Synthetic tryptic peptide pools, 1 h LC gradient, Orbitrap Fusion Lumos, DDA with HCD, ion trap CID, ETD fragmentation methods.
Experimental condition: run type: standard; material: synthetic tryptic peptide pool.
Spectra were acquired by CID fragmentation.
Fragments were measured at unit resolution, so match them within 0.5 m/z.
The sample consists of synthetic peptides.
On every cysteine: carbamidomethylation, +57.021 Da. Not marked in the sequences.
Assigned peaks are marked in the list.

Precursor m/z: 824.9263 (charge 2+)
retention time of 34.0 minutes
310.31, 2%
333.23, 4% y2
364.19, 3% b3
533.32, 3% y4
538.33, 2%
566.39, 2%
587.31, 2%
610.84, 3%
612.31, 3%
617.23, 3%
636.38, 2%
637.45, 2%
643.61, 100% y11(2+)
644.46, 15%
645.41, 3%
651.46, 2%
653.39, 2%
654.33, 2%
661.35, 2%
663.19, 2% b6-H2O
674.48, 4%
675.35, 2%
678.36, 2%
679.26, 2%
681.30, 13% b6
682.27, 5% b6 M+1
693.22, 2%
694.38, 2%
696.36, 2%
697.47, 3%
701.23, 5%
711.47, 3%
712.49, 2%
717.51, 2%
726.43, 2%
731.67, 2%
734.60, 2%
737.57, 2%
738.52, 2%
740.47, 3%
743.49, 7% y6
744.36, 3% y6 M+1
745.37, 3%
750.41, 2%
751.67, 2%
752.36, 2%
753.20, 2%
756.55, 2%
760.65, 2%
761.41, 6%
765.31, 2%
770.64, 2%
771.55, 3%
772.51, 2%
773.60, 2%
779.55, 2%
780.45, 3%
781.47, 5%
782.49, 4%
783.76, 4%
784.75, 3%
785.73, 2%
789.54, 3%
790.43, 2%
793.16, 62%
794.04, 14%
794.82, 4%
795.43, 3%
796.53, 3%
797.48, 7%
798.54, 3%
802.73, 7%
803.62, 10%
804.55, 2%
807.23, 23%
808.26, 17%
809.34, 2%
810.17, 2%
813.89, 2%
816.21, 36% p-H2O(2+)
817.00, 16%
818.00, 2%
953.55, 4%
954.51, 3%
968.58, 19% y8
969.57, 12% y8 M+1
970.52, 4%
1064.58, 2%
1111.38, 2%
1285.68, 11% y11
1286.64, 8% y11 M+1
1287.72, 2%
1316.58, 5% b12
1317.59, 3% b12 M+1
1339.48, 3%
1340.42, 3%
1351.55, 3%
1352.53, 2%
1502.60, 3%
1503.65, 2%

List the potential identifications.
TM[Oxidation]DPGYPKPITVWK 99%

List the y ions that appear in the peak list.
y2, y4, y6, y8 and y11.